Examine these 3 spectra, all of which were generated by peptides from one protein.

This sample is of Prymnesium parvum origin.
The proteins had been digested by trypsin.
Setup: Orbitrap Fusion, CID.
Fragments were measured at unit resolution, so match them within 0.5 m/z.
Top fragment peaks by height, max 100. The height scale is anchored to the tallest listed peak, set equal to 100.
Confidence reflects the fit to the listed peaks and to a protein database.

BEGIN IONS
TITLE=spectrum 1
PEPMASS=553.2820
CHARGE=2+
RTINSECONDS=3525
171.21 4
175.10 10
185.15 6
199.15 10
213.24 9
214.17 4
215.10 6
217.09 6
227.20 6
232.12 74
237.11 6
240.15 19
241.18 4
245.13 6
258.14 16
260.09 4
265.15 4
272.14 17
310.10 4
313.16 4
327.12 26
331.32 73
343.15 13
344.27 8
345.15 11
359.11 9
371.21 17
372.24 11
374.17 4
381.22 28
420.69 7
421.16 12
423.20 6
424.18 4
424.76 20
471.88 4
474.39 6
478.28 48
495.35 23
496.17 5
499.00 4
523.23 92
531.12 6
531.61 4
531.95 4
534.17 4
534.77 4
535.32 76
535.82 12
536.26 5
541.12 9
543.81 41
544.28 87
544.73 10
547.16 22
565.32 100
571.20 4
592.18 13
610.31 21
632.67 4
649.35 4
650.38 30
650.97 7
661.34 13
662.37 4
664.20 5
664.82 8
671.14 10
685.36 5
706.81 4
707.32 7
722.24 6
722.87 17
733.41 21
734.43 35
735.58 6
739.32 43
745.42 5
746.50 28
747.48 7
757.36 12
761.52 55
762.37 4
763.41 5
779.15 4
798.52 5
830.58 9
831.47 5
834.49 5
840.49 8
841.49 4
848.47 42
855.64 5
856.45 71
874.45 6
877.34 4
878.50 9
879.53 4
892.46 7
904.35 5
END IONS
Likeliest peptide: EQSPVSFVGR [almost certain]
Explained peaks:
- y1, 175.10
- y2-NH3, 215.10
- y2, 232.12
- b2-H2O, 240.15
- b2, 258.14
- y3-H2O, 313.16
- b3-H2O, 327.12
- y3, 331.32
- b3, 345.15
- y7++, 381.22
- y8++, 424.76
- y4, 478.28
- b5-H2O, 523.23
- b5, 541.12
- precursor-H2O++, 544.28
- y5, 565.32
- b6-H2O, 610.31
- b7-H2O, 757.36
- y7, 761.52
- y7 iso1, 762.37
- y8, 848.47
- b8-H2O, 856.45
- b8, 874.45

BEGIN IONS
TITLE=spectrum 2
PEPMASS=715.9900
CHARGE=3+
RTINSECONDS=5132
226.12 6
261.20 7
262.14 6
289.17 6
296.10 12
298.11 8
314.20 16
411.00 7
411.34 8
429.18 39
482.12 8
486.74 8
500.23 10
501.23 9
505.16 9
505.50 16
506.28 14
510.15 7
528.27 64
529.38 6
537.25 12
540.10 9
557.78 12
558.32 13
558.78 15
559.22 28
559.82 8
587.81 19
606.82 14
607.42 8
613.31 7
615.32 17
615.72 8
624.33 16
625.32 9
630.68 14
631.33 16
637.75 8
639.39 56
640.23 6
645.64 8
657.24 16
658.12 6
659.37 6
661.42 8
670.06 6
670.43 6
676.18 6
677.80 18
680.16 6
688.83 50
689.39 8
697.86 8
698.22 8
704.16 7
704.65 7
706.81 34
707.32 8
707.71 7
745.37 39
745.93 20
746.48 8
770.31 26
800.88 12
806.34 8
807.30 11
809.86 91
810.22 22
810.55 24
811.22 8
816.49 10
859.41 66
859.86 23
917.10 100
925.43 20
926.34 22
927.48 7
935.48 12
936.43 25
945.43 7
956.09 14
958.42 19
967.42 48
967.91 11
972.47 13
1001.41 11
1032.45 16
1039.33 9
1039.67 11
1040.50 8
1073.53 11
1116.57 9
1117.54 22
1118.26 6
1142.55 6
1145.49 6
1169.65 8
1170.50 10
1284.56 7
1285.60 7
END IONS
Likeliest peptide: DPTDVELFDIGQSNSEHSR [almost certain]
Explained peaks:
- b3-H2O, 296.10
- b3, 314.20
- b4, 429.18
- a5, 500.23
- y4 or b5, 528.27
- y10++, 557.78
- y5, 615.32
- y17+++, 645.64
- b6, 657.24
- b6 iso1, 658.12
- y12++, 688.83
- y13++, 745.37
- b7, 770.31
- b15-H2O++ or y14-H2O++, 800.88
- y14++ or b15++, 809.86
- y7, 816.49
- y15++, 859.41
- y16++, 917.10
- y17++, 967.42
- y9, 1001.41
- b9, 1032.45
- b10, 1145.49

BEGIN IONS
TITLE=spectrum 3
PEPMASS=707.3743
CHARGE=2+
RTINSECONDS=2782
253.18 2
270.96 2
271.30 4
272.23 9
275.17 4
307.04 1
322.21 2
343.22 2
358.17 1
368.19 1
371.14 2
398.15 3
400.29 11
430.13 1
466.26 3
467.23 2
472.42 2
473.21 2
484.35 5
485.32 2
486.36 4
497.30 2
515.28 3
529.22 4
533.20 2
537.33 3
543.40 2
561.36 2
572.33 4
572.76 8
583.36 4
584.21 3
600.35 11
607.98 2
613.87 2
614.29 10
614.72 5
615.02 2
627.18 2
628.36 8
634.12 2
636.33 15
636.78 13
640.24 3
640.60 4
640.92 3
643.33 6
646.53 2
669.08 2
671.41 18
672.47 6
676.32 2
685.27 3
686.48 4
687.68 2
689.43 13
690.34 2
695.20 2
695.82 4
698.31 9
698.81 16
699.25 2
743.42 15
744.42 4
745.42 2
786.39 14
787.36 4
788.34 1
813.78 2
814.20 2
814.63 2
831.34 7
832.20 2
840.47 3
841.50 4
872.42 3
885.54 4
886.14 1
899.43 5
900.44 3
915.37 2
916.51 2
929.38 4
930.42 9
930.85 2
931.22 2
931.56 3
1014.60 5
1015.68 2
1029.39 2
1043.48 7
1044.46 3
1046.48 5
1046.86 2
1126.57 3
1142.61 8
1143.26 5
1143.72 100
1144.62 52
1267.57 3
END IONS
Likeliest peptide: AAKPFLDAAEQPR [almost certain]
Explained peaks:
- b3, 271.30
- y2, 272.23
- y3, 400.29
- b5, 515.28
- y4, 529.22
- y5-NH3, 583.36
- y5, 600.35
- b6, 628.36
- y11++, 636.33
- y6, 671.41
- y6 iso1, 672.47
- precursor-H2O++, 698.31
- b7, 743.42
- b7 iso1, 744.42
- y7, 786.39
- y7 iso1, 787.36
- b8, 814.63
- b9, 885.54
- y8, 899.43
- b10, 1014.60
- b10 iso1, 1015.68
- y9, 1046.48
- y10-NH3, 1126.57
- b11, 1142.61
- y10, 1143.72
- y10 iso1, 1144.62

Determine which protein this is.
phosphoribosylformylglycinamidine synthase (AB1Y20_008975, A0AB34K323).

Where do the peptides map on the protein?
DPTDVELFDIGQSNSEHSR (218-236), EQSPVSFVGR (590-599), AAKPFLDAAEQPR (1163-1175).

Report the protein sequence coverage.
The protein has 1318 residues and they cover 42 of them (3%).